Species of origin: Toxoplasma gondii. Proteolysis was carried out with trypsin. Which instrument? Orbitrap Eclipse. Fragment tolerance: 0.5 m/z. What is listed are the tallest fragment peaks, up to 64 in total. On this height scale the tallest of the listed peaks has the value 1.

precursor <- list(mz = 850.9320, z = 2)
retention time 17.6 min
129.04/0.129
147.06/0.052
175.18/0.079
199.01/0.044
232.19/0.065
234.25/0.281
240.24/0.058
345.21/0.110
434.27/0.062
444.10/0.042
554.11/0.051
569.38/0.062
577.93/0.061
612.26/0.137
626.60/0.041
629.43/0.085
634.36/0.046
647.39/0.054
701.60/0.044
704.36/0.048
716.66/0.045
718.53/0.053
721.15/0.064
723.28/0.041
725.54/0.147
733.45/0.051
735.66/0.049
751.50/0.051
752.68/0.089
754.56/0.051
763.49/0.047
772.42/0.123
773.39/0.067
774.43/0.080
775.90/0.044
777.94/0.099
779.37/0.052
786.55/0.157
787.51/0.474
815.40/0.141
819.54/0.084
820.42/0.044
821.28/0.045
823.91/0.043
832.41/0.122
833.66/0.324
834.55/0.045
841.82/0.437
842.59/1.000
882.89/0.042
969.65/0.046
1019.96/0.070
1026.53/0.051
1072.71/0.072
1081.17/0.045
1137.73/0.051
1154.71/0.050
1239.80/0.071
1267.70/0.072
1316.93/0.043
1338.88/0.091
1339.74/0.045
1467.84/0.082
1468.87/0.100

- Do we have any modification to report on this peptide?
  None to report.

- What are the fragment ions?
  234.25 y2, 240.24 b2-NH3, 345.21 y3-H2O, 434.27 y4, 612.26 b5-NH3, 629.43 b5, 725.54 b15-H2O 2+, 777.94 b16 2+ or y16-H2O 2+, 819.54 y9, 820.42 y9 isotope, 841.82 precursor-H2O 2+, 969.65 b9, 1026.53 b10, 1072.71 y12, 1137.73 b12-NH3, 1154.71 b12, 1239.80 a13, 1267.70 b13, 1338.88 b14, 1339.74 b14 isotope, 1467.84 b15

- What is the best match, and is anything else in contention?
  #1 QQESRPGVSGAGLAESK - 99%